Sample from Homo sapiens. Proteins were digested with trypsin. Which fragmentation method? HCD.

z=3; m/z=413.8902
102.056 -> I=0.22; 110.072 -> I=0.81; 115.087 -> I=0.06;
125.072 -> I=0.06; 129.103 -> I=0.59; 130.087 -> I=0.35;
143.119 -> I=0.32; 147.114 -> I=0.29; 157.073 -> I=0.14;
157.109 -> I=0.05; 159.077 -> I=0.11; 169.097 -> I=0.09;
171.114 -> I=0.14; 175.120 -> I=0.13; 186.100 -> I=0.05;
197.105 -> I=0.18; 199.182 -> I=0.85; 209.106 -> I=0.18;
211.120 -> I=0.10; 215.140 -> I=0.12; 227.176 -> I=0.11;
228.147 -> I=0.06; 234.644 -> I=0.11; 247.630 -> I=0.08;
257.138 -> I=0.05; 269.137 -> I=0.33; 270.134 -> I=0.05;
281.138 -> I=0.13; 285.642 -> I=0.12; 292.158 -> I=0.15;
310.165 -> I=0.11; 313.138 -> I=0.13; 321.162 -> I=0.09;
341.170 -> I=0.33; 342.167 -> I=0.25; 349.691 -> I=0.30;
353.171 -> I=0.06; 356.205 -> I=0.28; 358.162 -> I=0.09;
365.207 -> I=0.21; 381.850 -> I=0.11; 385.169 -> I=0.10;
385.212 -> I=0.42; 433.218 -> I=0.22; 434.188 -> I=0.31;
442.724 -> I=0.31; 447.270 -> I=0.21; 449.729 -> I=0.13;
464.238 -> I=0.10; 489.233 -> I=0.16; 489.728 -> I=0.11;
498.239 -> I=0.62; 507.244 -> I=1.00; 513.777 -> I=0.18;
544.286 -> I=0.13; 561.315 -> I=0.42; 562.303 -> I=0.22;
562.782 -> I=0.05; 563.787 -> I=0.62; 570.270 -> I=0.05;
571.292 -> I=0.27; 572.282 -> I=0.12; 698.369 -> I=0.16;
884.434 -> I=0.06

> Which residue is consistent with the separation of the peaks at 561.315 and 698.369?
They sit 137.054 apart, and that matches histidine (H) (residue mass 137.059).

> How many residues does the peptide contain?
The peptide is 11 residues long.

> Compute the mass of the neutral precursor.
With 1.00728 as the proton mass, (m/z − 1.00728) × 3 = 1238.649 Da.

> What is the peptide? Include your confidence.
#1 IIEDAHNSGRK [confident, 99%]

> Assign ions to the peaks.
ion	m/z
immonium E	102.056
immonium H	110.072
y1-H2O	129.103
y1-NH3	130.087
y1	147.114
a2	199.182
int AH	209.106
b2	227.176
y6 2+	349.691
int IED	358.162
y7 2+	385.212
y8 2+	442.724
y4	447.270
y9-H2O 2+	498.239
y9 2+	507.244
y5-NH3	544.286
y5	561.315
y10 2+	563.787
y6	698.369
y8	884.434

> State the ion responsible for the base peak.
Assignment for m/z 507.244: y9 2+, i.e. the last 9 residues (EDAHNSGRK), charge 2+.

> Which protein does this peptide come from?
Ethanolamine-phosphate phospho-lyase (ETNPPL, Q8TBG4), residues 196 to 206.

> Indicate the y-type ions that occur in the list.
y1, y4, y5, y6, y7, y8, y9 and y10.